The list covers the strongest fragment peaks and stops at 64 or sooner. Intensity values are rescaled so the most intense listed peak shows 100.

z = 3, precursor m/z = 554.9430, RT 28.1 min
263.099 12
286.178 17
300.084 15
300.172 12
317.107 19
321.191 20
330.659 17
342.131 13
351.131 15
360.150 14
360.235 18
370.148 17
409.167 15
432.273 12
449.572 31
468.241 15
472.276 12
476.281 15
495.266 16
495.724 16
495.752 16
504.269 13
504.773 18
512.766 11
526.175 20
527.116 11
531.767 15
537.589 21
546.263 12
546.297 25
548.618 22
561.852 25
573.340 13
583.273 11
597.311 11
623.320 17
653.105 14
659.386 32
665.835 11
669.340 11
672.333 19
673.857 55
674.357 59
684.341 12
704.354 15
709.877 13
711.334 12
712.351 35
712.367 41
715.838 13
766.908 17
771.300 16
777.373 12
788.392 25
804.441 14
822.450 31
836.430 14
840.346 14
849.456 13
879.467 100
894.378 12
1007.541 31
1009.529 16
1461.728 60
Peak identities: 546.30 (y4); 659.39 (y5 +I); 822.45 (y6 +Y); 879.47 (y7 +G); 1007.54 (y8 +Q); 504.27 (y8^2); 673.86 (y11^2 +PEI); 449.57 (y11^3); 1461.73 (y12 +D); 788.39 (y13^2 +N); 317.11 (b3 +SND); 321.19 (y5-18^2); 804.44 (y6-18); 495.27 (y8-18^2); 495.75 (y8-17^2); 300.08 (b3-17); 526.18 (b5-17); 342.13 (int(DPE)); 674.36 (y11^2 iso1)
Sequence: SNDPEIQGYINEKR (very strong, 99%)
Modifications: none
Elemental formula: C70H111N21O26
Mass error: +3.8 ppm
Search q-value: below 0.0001
Organism: Chryseobacterium nematophagum
Measured neutral mass: 1661.807 Da
Order not fixed by the main ion series: P4-I6, N11-R14

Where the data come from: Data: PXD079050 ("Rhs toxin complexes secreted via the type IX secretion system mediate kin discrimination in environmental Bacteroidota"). The material is from Chryseobacterium nematophagum. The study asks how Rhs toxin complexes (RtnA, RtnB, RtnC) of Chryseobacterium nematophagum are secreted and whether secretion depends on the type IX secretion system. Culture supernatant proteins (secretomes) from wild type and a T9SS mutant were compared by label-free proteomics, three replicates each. Sample details: material: culture supernatant (secreted proteins); genotype: wild type; time: overnight culture; extract: TCA precipitation. Proteolytic enzyme: trypsin. Measured on timsTOF HT.